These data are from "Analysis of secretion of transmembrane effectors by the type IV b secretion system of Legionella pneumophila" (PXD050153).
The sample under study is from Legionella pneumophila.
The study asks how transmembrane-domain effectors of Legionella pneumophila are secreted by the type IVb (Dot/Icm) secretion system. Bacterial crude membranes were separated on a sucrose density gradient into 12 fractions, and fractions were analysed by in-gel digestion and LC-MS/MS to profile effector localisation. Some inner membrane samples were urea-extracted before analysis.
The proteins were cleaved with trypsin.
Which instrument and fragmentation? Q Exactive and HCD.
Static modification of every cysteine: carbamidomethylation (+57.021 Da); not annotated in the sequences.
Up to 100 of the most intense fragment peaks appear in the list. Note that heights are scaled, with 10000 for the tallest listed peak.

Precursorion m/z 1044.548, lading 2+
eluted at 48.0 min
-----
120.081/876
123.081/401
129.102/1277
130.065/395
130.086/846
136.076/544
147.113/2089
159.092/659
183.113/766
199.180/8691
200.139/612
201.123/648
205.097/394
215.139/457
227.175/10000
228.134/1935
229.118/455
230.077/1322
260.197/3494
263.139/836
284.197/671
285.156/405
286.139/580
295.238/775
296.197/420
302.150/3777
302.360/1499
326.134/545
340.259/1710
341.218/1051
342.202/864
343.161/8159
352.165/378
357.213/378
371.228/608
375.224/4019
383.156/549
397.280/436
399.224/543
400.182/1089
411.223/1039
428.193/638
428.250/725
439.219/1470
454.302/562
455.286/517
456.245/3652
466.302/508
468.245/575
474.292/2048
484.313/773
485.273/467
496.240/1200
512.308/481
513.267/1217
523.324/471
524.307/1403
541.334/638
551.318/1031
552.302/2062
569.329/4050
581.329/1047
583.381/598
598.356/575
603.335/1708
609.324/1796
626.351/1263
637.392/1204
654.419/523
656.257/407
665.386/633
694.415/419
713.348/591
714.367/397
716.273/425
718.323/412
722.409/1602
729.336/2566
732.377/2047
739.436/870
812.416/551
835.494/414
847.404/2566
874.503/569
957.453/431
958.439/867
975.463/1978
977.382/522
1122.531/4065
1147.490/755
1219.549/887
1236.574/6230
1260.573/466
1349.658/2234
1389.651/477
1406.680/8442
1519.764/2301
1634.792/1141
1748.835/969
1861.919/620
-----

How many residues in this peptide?
Number of residues: 18.

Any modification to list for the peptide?
No reportable modification.

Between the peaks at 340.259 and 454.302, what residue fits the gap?
The gap amounts to 114.043; the matching residue is asparagine (N) at residue mass 114.043.

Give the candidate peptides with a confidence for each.
IILNDLGLNFQDEEVDLK
Match confidence: 99%

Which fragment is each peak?
120.081 [immonium F] | 129.102 [y1-H2O] | 130.086 [y1-NH3] | 147.113 [y1] | 199.180 [a2] | 200.139 [internal-LN-CO] | 201.123 [internal-DL-CO] | 227.175 [b2] | 228.134 [internal-LN] | 229.118 [internal-DL] | 230.077 [internal-ND] | 260.197 [y2] | 284.197 [internal-LGL] | 285.156 [internal-GLN] | 286.139 [internal-DLG] | 340.259 [b3] | 341.218 [internal-ILN] | 343.161 [internal-LND] | 357.213 [y3-H2O] | 375.224 [y3] | 399.224 [internal-DLGL] | 400.182 [internal-NDLG] | 454.302 [b4] | 456.245 [internal-ILND] | 474.292 [y4] | 541.334 [a5] | 551.318 [b5-H2O] | 552.302 [b5-NH3] | 569.329 [b5] | 603.335 [y5] | 665.386 [b6-NH3] | 714.367 [y6-H2O] | 722.409 [b7-NH3] | 732.377 [y6] | 739.436 [b7] | 835.494 [b8-NH3] | 847.404 [y7] | 957.453 [y8-H2O] | 958.439 [y8-NH3] | 975.463 [y8] | 1122.531 [y9] | 1219.549 [y10-NH3] | 1236.574 [y10] | 1349.658 [y11] | 1389.651 [y12-NH3] | 1406.680 [y12] | 1519.764 [y13] | 1634.792 [y14] | 1748.835 [y15] | 1861.919 [y16]

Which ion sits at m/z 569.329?
m/z 569.329 is identified as b5, representing the first 5 residues (IILND), charge 1+.

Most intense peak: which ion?
Peak at m/z 227.175, assigned b2: the first 2 residues (II), charge 1+.

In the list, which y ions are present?
y1, y2, y3, y4, y5, y6, y7, y8, y9, y10, y11, y12, y13, y14, y15 and y16.

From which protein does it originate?
Glutathione S-transferase (gst, Q5ZU99), residues 18 to 35.